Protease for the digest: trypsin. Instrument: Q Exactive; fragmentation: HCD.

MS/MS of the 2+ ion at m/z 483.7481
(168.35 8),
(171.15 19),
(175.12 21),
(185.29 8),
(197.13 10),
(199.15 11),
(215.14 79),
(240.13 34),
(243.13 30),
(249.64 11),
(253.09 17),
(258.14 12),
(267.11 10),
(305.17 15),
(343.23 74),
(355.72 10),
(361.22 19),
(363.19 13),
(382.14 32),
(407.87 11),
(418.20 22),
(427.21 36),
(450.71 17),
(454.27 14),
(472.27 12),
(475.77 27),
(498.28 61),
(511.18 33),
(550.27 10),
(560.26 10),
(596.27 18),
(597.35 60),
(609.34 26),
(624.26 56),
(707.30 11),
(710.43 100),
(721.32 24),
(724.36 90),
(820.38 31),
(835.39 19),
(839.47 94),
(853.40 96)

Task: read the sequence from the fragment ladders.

The precursor appears at m/z 483.7481 with charge 2+; its neutral mass is 965.482 Da.

y-ion series, C-terminus onward, starting at 19.018 (water plus a proton):
y(n) 343.23: +324.21 = residues not identified by this step
y(n) 472.27: +129.04 = E
y(n) 609.34: +137.07 = H
y(n) 724.36: +115.02 = D
y(n) 853.40: +129.04 = E
From: last y ion; to: whole peptide (MH+); difference: 113.09 = L/I

b series, read from the N-terminus, beginning at a proton (1.007):
b2 243.13: +242.12 = a gap that could be E + L/I, or K + N
b(n) 624.26: +381.13 = residues not identified by this step
b(n) 721.32: +97.06 = P
b(n) 820.38: +99.06 = V
What remains between the final b ion and the whole peptide (MH+, less water)? 128.10 = K

matched_peptide = IEDHEPVK; calculated_mass = 965.482 Da. These steps cannot tell L from I.

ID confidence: 99%
Peak identities:
853.40	y7
724.36	y6
215.14	a2
343.23	y3
624.26	b5
427.21	y7^2+
511.18	internal EDHE
382.14	internal EDH
820.38	b7
243.13	b2
609.34	y5
721.32	b6
418.20	y7-H2O^2+
596.27	a5
253.09	internal DH
305.17	y5^2+
454.27	y4-H2O
472.27	y4
197.13	internal PV
267.11	internal HE
Probable second peptide in the scan: KEIVHSVR, 2+, precursor 484.29. Ions: y1 175.12, b2 258.14, y3 361.22, y4 498.28, y5 597.35, y6 710.43, y7 839.47